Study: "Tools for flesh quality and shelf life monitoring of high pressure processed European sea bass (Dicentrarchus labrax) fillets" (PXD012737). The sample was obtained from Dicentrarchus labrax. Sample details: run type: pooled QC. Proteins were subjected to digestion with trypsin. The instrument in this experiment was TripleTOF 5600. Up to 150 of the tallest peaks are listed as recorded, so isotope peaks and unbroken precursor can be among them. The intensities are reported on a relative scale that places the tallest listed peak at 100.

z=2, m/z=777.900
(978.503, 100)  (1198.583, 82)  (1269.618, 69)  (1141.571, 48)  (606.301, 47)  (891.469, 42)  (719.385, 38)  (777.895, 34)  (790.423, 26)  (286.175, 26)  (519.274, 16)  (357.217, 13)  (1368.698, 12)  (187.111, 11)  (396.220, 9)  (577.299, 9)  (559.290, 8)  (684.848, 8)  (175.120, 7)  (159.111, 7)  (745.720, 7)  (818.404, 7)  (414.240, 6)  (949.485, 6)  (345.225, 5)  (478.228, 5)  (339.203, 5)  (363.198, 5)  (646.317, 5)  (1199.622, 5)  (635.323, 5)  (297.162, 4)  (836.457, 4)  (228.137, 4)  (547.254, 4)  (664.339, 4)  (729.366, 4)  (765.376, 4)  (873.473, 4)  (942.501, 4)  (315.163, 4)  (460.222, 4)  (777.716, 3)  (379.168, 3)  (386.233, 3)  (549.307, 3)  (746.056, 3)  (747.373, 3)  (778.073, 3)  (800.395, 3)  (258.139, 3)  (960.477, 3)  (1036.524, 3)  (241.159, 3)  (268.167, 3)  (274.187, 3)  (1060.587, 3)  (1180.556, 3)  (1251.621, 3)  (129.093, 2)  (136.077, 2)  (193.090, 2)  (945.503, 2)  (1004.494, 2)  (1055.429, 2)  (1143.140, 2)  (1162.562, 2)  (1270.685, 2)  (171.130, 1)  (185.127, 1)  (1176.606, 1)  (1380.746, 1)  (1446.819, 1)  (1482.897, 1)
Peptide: SVVAGYSTAISC(pam)AVR (near certain, 99%)
PTMs: propionamide on C12
Intensity explained: 87%
Cleavages seen: 13 of 14
Measured neutral mass: 1553.785 Da
Residues whose order the peaks leave open: S1-V2
Interpreted peaks:
y(1)	175.12
y(2)	274.19
y(3)	345.23
y(4)	519.27
y(5)	606.30
y(6)	719.39
y(7)	790.42
y(8)	891.47
y(9)	978.50
y(10)	1141.57
y(11)	1198.58
y(12)	1269.62
y(12)^2+	635.32
y(13)	1368.70
y(13)^2+	684.85
b(2)	187.11
b(3)	286.18
b(4)	357.22
b(5)	414.24
b(6)	577.30
b(7)	664.34
b(8)	765.38
b(10)	949.49
b(11)	1036.52
y(8)-H2O	873.47
y(9)-H2O	960.48
y(11)-H2O	1180.56
y(12)-H2O	1251.62
b(3)-H2O	268.17
b(4)-H2O	339.20
b(5)-H2O	396.22
b(6)-H2O	559.29
b(7)-H2O	646.32
b(8)-H2O	747.37
b(9)-H2O	818.40
a(2)	159.11
a(6)	549.31
parent^2+	777.90
int. AI	185.13
immonium Y	136.08